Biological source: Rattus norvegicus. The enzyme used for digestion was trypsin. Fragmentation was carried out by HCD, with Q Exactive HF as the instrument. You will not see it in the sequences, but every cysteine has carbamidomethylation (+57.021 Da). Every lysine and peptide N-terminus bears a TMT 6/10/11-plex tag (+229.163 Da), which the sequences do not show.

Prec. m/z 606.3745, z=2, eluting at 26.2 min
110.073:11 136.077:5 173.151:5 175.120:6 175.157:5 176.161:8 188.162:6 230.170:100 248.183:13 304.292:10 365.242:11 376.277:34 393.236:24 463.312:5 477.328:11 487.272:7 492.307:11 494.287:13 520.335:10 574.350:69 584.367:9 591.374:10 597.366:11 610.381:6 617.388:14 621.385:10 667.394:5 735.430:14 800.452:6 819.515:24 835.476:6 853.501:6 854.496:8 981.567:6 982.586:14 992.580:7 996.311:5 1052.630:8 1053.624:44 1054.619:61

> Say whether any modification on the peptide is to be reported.
Modifications to report: none.

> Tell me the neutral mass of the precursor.
A neutral mass of 1210.734 Da follows from (m/z − 1.00728) × 2.

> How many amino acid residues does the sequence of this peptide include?
7 residues long.

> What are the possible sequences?
YVVTGSK (near certain)

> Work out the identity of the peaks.
376.277 y1, 463.312 y2, 520.335 y3, 621.385 y4, 819.515 y6, 393.236 b1, 492.307 b2, 591.374 b3, 365.242 a1, 597.366 p-H2O^2+, 136.077 immonium Y, 230.170 tag ion

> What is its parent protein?
p21-activated protein kinase-interacting protein 1 (Pak1ip1, F7FPY4), residues 54 to 60 (other genes whose proteins hold it: 2).

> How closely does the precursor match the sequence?
Theoretical m/z 606.3736; mass error +1.4 ppm.